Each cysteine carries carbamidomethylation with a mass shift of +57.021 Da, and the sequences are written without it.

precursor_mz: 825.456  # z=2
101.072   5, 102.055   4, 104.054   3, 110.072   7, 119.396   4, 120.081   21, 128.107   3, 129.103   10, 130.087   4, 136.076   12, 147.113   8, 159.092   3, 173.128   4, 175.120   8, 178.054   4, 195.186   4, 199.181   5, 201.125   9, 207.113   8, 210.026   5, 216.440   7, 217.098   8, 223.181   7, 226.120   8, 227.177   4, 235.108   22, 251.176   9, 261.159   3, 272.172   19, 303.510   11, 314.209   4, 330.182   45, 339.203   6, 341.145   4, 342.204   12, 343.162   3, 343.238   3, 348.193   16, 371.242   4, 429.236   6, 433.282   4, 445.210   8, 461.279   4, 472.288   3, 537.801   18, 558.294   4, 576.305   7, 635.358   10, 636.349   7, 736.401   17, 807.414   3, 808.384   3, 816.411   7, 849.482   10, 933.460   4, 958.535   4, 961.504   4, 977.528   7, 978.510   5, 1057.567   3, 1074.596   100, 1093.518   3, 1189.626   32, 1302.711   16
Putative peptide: not identified

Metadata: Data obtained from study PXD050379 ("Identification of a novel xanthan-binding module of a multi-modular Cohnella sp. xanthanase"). The sample comes from Cohnella sp. Culture supernatants in LDS buffer, short NuPAGE run, in-gel trypsin digestion; nanoLC C18 110 min gradient on Q Exactive HF-X, positive DDA HCD; MaxQuant LFQ. Sample conditions: strain: 56 VKM B-36720; genome: JAZDQE000000000; material: culture supernatant (secretome); extract: in-gel tryptic digest. Protein cleavage by trypsin. Note that fragmentation was by HCD.